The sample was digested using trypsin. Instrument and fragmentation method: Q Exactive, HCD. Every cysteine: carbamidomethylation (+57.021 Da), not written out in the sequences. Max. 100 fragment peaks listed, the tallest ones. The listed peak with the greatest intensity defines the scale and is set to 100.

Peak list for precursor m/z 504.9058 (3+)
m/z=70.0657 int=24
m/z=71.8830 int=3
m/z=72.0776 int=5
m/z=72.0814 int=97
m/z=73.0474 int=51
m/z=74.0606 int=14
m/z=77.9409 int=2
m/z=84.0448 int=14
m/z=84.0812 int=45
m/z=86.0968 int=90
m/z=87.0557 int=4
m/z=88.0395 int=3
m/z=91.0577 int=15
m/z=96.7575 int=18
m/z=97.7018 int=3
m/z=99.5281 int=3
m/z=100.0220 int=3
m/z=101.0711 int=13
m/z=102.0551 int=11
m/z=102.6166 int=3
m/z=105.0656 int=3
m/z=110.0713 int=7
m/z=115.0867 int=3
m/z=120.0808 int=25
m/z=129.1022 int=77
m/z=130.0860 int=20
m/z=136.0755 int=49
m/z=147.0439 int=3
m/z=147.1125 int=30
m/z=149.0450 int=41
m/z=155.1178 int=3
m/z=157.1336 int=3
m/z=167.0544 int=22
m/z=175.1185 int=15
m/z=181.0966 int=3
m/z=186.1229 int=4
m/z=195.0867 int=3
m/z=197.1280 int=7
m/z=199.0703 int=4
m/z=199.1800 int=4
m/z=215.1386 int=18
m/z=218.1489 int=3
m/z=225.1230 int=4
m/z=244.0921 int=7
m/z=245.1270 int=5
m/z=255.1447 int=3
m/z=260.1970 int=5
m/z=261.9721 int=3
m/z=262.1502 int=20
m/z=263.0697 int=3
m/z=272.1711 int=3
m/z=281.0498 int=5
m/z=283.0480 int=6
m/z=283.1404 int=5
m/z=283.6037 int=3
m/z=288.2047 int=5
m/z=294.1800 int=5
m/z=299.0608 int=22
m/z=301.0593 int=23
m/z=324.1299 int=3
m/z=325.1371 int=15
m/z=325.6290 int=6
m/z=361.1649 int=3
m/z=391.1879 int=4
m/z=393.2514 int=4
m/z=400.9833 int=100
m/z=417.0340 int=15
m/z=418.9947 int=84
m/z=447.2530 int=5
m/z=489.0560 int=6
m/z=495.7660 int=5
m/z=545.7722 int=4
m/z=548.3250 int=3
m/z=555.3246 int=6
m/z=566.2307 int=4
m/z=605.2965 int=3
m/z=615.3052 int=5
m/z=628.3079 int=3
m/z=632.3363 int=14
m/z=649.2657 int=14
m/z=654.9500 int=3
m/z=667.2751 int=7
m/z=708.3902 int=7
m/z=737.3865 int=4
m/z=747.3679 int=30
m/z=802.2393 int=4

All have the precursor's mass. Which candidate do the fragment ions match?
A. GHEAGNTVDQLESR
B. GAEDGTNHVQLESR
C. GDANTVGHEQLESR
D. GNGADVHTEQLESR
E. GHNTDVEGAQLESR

(A)
For the b and y ions, the match counts are 9 for A, 5 for B, 5 for C, 4 for D and 5 for E.

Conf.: very high
Marked peaks: 175.1185: y1 | 262.1502: y2 | 391.1879: y3 | 632.3363: y5 | 747.3679: y6 | 195.0867: b2 | 324.1299: b3 | 566.2307: b6 | 667.2751: b7 | 245.1270: y2-NH3 | 615.3052: y5-NH3 | 649.2657: b7-H2O | 325.1371: b7-H2O++ | 325.6290: b7-NH3++ | 72.0814: imm V | 74.0606: imm T | 84.0448: imm E-H2O | 86.0968: imm L/I | 87.0557: imm N | 88.0395: imm D | 101.0711: imm Q | 102.0551: imm E | 110.0713: imm H